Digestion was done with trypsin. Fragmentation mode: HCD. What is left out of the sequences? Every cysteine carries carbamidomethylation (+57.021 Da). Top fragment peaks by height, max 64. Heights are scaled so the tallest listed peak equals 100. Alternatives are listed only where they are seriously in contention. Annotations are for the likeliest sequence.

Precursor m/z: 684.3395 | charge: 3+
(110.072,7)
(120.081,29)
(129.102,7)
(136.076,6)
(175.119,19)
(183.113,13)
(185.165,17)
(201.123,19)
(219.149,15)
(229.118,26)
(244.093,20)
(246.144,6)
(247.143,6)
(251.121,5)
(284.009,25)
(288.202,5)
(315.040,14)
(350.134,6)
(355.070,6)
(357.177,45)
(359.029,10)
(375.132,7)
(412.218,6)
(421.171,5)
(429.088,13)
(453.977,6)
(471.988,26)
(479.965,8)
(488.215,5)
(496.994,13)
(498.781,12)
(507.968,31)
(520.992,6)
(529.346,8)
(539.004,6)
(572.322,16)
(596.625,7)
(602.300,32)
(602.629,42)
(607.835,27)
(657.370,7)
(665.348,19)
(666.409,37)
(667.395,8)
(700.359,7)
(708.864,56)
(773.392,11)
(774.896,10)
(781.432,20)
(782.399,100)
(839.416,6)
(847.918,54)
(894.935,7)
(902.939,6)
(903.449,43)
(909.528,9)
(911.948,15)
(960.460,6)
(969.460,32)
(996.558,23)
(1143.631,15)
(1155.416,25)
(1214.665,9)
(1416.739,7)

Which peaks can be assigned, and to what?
{"y13 2+": 782.399, "y12 2+": 708.864, "y14 2+": 847.918, "b3": 357.177, "y5": 666.409, "y16 2+": 969.460, "imm. F": 120.081, "y10 2+": 607.835, "b2": 229.118, "y8": 996.558, "y6": 781.432, "internal DQ": 244.093, "a2": 201.123, "y11 2+": 665.348, "y1": 175.119, "y9 2+": 572.322, "y15 2+": 911.948, "y9": 1143.631, "y8 2+": 498.781, "y13-H2O 2+": 773.392, "y7": 909.528, "y10": 1214.665, "y4": 529.346, "internal DQM": 375.132, "imm. H": 110.072, "y12-NH3 2+": 700.359, "internal FSD": 350.134, "y15-H2O 2+": 902.939, "y16-H2O 2+": 960.460, "internal FSDA": 421.171, "y2": 288.202, "b4": 488.215}

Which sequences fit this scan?
LDQMFSDAFSKDHQLLR
How sure: 99%